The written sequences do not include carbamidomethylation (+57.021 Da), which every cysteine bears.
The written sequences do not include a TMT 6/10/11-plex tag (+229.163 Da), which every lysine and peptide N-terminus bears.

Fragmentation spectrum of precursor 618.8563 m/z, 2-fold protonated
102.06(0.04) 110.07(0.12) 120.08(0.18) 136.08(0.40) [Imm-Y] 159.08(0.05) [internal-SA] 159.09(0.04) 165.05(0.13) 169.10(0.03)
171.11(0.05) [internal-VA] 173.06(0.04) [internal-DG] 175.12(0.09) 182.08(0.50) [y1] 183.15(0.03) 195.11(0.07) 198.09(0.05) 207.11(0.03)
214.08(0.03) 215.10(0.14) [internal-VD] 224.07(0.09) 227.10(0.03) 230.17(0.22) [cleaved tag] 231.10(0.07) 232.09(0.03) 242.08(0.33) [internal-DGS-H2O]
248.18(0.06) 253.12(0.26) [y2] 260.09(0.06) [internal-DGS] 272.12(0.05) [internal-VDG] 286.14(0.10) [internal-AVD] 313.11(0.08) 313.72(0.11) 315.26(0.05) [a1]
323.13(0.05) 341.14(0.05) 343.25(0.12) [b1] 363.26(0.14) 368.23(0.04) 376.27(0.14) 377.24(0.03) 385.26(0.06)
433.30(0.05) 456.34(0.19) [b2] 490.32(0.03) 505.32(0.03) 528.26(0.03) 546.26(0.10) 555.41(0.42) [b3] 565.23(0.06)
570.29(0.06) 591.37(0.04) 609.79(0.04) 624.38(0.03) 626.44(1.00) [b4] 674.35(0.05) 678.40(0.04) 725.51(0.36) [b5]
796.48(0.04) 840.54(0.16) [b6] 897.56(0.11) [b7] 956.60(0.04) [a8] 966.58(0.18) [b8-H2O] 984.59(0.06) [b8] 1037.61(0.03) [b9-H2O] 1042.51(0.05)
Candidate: ILVAVDGSAY 0.99
Modifications: only the fixed ones; Formula: C54[13C]4H94N11[15N]O17; Precursor error: +1.3 ppm; Cleavages seen: 9 of 9; Precursor neutral mass: 1235.698 Da; Termini: one end was not made by the enzyme; Order taken from the database: none

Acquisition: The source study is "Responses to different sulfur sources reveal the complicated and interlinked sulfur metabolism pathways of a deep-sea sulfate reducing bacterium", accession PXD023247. This sample is of Oceanidesulfovibrio marinus origin. Sample conditions: run type: fraction series; strain: CS1; material: cells. Protease used: trypsin. Instrument = Q Exactive Plus; fragmentation = HCD.